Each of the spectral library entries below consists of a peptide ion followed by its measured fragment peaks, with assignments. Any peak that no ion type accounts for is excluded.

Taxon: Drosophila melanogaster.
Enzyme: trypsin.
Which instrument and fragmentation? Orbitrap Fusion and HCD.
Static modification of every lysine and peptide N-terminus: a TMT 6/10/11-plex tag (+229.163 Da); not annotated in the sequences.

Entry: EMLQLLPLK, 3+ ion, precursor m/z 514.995
[
183.149|70 internal-LP-CO
211.144|19 internal-LP
230.170|90 intact tag
242.150|15 internal-LQ
293.709|146 y3 2+
331.217|12 a1
359.212|100 b1
376.275|394 y1
462.258|21 a2
489.359|259 y2
490.253|286 b2
568.401|14 y3-H2O
575.342|45 a3
586.412|1000 y3
603.337|407 b3
699.496|40 y4
703.400|107 a4
731.395|933 b4
816.485|56 a5
844.479|358 b5
929.569|10 a6
957.562|32 b6
]
Probability correct: 99%